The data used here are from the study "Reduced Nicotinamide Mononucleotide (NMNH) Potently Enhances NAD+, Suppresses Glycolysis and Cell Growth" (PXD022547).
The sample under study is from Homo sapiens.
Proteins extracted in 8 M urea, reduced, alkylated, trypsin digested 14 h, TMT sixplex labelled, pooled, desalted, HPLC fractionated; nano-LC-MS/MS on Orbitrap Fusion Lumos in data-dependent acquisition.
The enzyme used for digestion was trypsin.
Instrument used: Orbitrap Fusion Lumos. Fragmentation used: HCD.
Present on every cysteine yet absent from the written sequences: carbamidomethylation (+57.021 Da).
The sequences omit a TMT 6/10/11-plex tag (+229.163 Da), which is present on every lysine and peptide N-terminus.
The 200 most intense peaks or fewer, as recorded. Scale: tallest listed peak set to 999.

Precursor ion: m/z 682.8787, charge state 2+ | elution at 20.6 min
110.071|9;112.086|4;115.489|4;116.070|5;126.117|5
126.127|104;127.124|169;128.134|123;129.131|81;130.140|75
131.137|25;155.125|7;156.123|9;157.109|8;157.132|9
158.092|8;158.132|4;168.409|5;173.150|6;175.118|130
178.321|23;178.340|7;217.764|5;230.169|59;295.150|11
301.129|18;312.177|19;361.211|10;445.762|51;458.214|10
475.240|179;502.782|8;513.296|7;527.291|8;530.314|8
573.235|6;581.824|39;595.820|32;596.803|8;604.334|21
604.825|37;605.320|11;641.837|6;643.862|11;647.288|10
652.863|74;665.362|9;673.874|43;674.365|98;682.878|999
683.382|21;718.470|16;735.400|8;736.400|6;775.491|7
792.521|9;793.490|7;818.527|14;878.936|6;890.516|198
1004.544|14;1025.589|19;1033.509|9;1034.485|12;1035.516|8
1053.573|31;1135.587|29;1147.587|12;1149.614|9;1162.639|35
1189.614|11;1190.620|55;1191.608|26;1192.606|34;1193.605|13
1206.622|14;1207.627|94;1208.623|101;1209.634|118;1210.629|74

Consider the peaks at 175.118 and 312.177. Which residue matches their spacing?
Gap 137.059: histidine (H), residue mass 137.059.

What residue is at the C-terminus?
Arginine, symbol R.

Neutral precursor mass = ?
The neutral mass is 1363.743 Da, from (m/z − 1.00728) × 2.

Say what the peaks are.
175.118 is y1 +R, 312.177 is y2 +H, 475.240 is y3 +Y, 647.288 is y5 +GD, 1004.544 is y6 +K, 502.782 is y6²⁺, 361.211 is b1 +M, 718.470 is b2 +K, 775.491 is b3 +G, 890.516 is b4 +D, 445.762 is b4²⁺, 1053.573 is b5 +Y, 527.291 is b5²⁺, 1190.620 is b6 +H, 595.820 is b6²⁺, 157.109 is y1-H2O, 158.092 is y1-NH3, 295.150 is y2-NH3, 458.214 is y3-NH3, 573.235 is y4-NH3, 1025.589 is a5, 1162.639 is a6, 673.874 is p-H2O²⁺, 674.365 is p-NH3²⁺, 682.878 is p²⁺, 301.129 is internal-YH, 530.314 is internal-KGD, 110.071 is imm. H, 112.086 is imm. R-NH3, 230.169 is cleaved tag, 126.117 is reporter, 126.127 is reporter, 127.124 is reporter, 128.134 is reporter, 129.131 is reporter, 130.140 is reporter, 131.137 is reporter, 683.382 is p²⁺ iso1

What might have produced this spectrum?
MKGDYHR (99%)